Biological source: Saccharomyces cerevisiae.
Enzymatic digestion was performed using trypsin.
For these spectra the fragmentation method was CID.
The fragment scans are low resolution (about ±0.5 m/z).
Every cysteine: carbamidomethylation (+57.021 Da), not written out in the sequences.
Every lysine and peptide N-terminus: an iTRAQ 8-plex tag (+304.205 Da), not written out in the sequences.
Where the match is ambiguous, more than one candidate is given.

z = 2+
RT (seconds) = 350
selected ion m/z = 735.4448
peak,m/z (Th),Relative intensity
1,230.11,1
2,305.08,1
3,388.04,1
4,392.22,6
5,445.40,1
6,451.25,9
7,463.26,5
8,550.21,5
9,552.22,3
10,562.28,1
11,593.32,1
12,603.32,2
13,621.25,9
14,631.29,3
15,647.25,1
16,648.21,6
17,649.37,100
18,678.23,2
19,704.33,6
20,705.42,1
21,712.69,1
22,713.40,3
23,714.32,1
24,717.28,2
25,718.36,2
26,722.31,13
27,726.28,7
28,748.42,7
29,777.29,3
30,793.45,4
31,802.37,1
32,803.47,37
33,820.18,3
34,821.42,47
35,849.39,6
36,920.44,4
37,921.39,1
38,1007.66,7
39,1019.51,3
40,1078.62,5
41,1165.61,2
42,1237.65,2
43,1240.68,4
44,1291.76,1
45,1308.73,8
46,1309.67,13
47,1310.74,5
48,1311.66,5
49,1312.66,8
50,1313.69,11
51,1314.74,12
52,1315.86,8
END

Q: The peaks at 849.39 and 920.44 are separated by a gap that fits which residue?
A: The peaks are 71.05 apart, matching alanine (A) with residue mass 71.04.

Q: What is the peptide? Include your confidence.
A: SASATVPTK (high)

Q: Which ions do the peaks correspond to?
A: 451.25 -> y1, 552.22 -> y2, 649.37 -> y3, 748.42 -> y4, 849.39 -> y5, 920.44 -> y6, 1007.66 -> y7, 1078.62 -> y8, 392.22 -> b1, 463.26 -> b2, 550.21 -> b3, 621.25 -> b4, 722.31 -> b5, 821.42 -> b6, 1019.51 -> b8, 631.29 -> y3-H2O, 603.32 -> b4-H2O, 704.33 -> b5-H2O, 803.47 -> b6-H2O, 793.45 -> a6, 726.28 -> precursor-H2O 2+, 705.42 -> b5-H2O isotope, 921.39 -> y6 isotope

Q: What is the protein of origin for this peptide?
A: Deoxyuridine 5'-triphosphate nucleotidohydrolase (DUT1, P33317), residues 15 to 23.

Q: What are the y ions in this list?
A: y1, y2, y3, y4, y5, y6, y7 and y8.

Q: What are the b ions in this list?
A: b1, b2, b3, b4, b5, b6 and b8.